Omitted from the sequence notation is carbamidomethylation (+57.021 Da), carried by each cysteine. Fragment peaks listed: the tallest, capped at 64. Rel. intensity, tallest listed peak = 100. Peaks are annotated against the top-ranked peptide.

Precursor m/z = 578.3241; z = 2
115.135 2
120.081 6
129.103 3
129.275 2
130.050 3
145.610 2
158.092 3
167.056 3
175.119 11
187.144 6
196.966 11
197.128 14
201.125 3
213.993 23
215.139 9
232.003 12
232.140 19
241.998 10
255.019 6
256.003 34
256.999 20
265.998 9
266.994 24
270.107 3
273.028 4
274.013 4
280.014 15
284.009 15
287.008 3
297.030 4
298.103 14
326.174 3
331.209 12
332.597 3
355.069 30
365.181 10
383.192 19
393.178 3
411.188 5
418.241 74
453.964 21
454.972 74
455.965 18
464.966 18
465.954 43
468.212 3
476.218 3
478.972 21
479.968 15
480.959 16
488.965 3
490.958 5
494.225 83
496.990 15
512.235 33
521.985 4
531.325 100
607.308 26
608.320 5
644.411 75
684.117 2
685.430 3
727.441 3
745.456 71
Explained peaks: 158.092 -> y1-NH3; 175.119 -> y1; 187.144 -> IT-CO internal; 197.128 -> IT-H2O internal; 201.125 -> LS internal; 215.139 -> IT internal; 232.140 -> y2; 270.107 -> a3; 298.103 -> b3; 331.209 -> y3; 383.192 -> a4; 393.178 -> b4-H2O; 411.188 -> b4; 418.241 -> y4; 494.225 -> b5-H2O; 512.235 -> b5; 531.325 -> y5; 607.308 -> b6-H2O; 644.411 -> y6; 727.441 -> y7-H2O; 745.456 -> y7
Peptide: [Gln->pyro-Glu]-QGEITILSVGR
Certainty: 99%
Chemical formula: C50H86N14O17
Calculated mass: 1154.6295 Da
Cleavages seen: 8 of 10
Protein: Tumor necrosis factor receptor superfamily member 19L (RELT, Q969Z4)
Protein positions: 339-349
Species: Homo sapiens
Order taken from the database: Q1-E3

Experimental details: Material from Homo sapiens was analysed. Digested with trypsin. Fragmentation technique: HCD.